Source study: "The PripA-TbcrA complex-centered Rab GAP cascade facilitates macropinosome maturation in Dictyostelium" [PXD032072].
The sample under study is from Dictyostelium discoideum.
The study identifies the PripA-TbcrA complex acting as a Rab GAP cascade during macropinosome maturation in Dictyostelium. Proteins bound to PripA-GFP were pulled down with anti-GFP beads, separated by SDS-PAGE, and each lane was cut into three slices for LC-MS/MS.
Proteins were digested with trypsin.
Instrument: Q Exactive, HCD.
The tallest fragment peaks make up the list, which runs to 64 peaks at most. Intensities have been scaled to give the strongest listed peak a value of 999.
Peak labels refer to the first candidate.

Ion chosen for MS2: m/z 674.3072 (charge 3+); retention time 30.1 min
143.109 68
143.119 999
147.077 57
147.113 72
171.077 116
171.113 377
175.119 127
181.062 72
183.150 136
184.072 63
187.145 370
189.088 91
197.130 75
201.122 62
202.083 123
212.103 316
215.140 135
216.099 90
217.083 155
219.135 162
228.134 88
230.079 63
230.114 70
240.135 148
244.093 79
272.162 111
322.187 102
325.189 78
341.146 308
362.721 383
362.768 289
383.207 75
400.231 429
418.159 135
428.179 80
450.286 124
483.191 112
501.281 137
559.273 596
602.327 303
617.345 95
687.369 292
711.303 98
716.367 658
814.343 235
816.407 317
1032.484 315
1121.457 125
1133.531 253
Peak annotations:
- 143.119: a(2)
- 171.113: b(2)
- 201.122: y(2)-H2O
- 219.135: y(2)
- 272.162: b(3)
- 341.146: internal-PNE
- 418.159: internal-TSND
- 428.179: internal-PNES
- 559.273: y(5)
- 687.369: y(6)
- 816.407: y(7)
- 1032.484: y(9)
First choice: GITSNDENSASEEKPNESL (prob. 0.90)
Molecular formula: C80H129N23O38
Monoisotopic mass: 2019.8869 Da
Error: +6.4 ppm
Matched intensity: 38%
Taxon: Dictyostelium discoideum
Stretches of unproven order: G1-I2, S4-A10, S11-E12, P15-E17, S18-L19